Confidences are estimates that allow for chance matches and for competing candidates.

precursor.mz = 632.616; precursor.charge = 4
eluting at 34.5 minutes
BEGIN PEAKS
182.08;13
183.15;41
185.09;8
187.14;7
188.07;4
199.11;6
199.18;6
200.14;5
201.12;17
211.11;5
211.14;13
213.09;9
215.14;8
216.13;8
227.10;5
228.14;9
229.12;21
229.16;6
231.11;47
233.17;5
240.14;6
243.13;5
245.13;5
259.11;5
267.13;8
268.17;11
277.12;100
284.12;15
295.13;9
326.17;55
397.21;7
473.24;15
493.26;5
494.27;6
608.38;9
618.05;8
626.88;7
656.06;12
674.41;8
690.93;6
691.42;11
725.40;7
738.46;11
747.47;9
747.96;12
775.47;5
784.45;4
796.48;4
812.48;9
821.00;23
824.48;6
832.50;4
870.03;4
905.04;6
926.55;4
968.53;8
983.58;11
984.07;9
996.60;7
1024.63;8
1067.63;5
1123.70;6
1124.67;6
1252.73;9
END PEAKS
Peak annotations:
- y2+, 295.13
- b2+, 216.13
- b7+, 812.48
- b9+, 1024.63
- b10+, 1123.70
- b11+, 1252.73
- b11++, 626.88
- b12++, 690.93
- b13++, 747.47
- b14++, 821.00
- b17++, 983.58
- b17+++, 656.06
- b19++, 1067.63
- y2-H2O+, 277.12
- b2-NH3+, 199.11
- b13-H2O++, 738.46
- PAV internal, 268.17
- DPA internal, 284.12
- PID internal, 326.17
- IDPA internal, 397.21
- FPID internal, 473.24
- PIDPA internal, 494.27
- b13++ isotope, 747.96
Peptide: KSAIQQRVIVEKLFPIDPAVEF [secure]
Chemical formula: C118H191N29O32 | Monoisotopic mass: 2526.4210 Da | Intensity explained: 49% | Backbone bonds with an ion: 11 of 21 | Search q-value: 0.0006 | Source protein: ATP synthase gamma chain (atpG, A0A0K2G6Y5) | Species: Nitrospira moscoviensis | Precursor neutral mass: 2526.435 Da | Residues the ladder does not order: K1-S2, A3-R7, V8-I9, P15-D17, P18-A19, E21-F22

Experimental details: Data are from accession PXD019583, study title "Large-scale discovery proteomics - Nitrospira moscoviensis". The sample derives from Nitrospira moscoviensis. Sample conditions: strain: M-1; genome: NZ_CP011801.1; material: cells; medium: NOB mineral salts medium with nitrite; setting: membrane bioreactor, steady state; extract: membrane protein fraction (DDM solubilised). Peptides were produced with chymotrypsin as the protease. The measurements were made on Q Exactive.